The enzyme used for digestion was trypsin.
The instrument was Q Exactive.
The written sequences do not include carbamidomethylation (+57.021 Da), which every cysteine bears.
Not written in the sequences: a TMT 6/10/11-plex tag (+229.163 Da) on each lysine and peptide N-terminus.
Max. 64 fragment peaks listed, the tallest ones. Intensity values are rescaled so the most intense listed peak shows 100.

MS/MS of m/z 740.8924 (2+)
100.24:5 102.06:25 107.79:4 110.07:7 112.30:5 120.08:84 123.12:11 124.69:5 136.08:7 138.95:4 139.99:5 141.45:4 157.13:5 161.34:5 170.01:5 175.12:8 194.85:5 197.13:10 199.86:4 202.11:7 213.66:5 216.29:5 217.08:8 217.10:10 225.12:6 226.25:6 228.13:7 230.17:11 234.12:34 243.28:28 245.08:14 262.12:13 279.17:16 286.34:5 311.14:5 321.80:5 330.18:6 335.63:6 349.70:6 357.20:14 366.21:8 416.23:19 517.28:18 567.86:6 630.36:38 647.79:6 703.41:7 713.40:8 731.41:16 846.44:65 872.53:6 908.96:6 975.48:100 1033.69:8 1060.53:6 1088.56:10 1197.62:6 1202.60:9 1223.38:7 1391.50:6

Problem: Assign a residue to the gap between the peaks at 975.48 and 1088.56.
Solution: The gap is 113.08, which matches leucine or isoleucine (L/I), residue mass 113.08.

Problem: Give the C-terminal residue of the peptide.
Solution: It is leucine or isoleucine (L/I).

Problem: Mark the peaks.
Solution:
Imm-E: 102.06
Imm-F: 120.08
int(DT): 217.08
int(IN): 228.13
whole tag: 230.17
int(NF-CO): 234.12
int(DE): 245.08
int(NF): 262.12
y2+: 279.17
b2+: 416.23
b3+: 517.28
b4+: 630.36
b5-H2O+: 713.40
b5+: 731.41
b6+: 846.44
b7+: 975.48
b8+: 1088.56
b9+: 1202.60

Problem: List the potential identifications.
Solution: ADTLTDEINFL
Chance of being right: 0.99

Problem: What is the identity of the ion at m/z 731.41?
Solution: For m/z 731.41, the assignment is b5+: the first 5 residues (ADTLT), charge 1+.

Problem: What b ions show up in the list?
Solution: b2, b3, b4, b5, b6, b7, b8 and b9.